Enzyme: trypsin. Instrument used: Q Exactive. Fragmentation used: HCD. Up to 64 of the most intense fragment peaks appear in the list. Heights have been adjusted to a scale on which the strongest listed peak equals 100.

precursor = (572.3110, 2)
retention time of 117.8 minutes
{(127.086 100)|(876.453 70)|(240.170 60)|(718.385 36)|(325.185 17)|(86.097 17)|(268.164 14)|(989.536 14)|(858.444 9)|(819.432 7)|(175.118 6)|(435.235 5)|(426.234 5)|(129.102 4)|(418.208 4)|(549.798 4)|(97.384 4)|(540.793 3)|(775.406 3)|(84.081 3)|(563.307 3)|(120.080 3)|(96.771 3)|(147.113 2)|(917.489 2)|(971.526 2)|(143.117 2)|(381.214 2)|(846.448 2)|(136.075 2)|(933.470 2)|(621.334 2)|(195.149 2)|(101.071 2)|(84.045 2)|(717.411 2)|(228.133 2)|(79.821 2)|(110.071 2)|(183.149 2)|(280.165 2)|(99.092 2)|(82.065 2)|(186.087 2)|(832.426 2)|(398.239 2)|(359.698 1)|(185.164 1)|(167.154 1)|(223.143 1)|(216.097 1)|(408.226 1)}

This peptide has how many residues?
Its length is 10 residues.

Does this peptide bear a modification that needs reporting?
Yes, this peptide has carbamidomethylation on the N-terminus.

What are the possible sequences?
[Carbamidomethyl]-PIGTPSVPYR (confidence 85%); alternatively something unlisted (confidence 15%)

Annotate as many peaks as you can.
| m/z | ion |
|---|---|
| 86.097 | L/I immonium |
| 127.086 | a1+ |
| 136.075 | Y immonium |
| 175.118 | y1+ |
| 240.170 | a2+ |
| 268.164 | b2+ |
| 325.185 | b3+ |
| 359.698 | y6++ |
| 381.214 | internal-PSVP |
| 398.239 | a4+ |
| 408.226 | b4-H2O+ |
| 418.208 | y3-NH3+ |
| 426.234 | b4+ |
| 435.235 | y3+ |
| 563.307 | precursor-H2O++ |
| 621.334 | y5+ |
| 718.385 | y6+ |
| 819.432 | y7+ |
| 858.444 | y8-H2O+ |
| 876.453 | y8+ |
| 971.526 | y9-H2O+ |
| 989.536 | y9+ |